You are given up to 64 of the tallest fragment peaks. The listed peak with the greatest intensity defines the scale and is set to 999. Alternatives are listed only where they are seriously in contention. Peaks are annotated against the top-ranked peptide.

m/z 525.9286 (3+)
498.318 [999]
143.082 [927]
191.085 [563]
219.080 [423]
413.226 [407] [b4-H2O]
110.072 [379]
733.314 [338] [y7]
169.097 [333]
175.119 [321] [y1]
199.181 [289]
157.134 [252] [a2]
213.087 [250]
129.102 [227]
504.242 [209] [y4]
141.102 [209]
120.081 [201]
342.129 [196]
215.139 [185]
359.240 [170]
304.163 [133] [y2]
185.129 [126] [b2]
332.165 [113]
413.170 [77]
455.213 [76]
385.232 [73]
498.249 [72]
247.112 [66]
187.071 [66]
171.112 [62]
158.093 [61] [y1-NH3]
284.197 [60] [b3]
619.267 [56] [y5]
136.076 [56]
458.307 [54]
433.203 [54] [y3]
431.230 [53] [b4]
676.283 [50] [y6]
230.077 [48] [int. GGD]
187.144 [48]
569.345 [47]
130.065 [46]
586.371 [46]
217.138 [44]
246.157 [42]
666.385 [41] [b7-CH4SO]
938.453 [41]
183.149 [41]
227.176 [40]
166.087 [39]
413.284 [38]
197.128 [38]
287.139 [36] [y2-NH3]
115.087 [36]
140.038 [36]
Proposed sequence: AIVM[+15.9949]IGEIGGDAEER
Posterior probability: 99%
Modifications: oxidation on M4; Molecular formula: C65H110N18O25S; Share of listed intensity explained: 25%; Bond coverage: 10 of 14; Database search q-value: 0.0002

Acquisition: The origin of the sample is Microbacterium sp. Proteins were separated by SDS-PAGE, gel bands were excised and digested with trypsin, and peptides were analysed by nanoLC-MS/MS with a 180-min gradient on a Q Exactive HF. Enzymatic digestion was performed using trypsin. The instrument was Q Exactive HF.